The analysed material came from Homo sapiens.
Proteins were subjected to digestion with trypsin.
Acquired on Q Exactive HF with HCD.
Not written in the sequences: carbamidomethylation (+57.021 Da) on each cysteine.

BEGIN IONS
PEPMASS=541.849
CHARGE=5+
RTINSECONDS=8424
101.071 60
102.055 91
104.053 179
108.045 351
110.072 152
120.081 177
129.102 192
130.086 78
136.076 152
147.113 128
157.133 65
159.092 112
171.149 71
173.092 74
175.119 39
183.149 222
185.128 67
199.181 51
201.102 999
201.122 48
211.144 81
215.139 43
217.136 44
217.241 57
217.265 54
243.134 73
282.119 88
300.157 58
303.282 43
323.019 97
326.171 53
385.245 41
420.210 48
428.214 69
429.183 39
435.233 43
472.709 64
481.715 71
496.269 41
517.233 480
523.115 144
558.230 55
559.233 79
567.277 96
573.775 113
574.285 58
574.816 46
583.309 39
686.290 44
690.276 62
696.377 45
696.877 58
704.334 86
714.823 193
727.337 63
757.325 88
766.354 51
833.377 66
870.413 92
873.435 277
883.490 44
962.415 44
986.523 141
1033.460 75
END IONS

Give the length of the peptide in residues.
Residue count: 24.

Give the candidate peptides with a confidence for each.
SGHFEQAIKEGEDMIAEEHFGSEK
P(correct): 99%

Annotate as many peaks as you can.
147.113 = y1 +K; 420.210 = y4 +GSE; 567.277 = y5 +F; 704.334 = y6 +H; 833.377 = y7 +E; 962.415 = y8 +E; 481.715 = y8²⁺; 1033.460 = y9 +A; 517.233 = y9²⁺; 573.775 = y10²⁺ +I; 282.119 = b3 +SGH; 558.230 = b5 +FE; 686.290 = b6 +Q; 757.325 = b7 +A; 870.413 = b8 +I; 714.823 = b13²⁺; 129.102 = y1-H2O; 130.086 = y1-NH3; 173.092 = y3-H2O²⁺; 472.709 = y8-H2O²⁺; 101.071 = immonium Q; 102.055 = immonium E; 104.053 = immonium M; 110.072 = immonium H; 120.081 = immonium F

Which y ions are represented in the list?
y1, y4, y5, y6, y7, y8, y9 and y10.

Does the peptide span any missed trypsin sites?
The missed-cleavage count is 1, with no cut after K9.

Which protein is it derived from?
Spectrin beta chain, non-erythrocytic 1 (SPTBN1, Q01082), residues 691 to 714.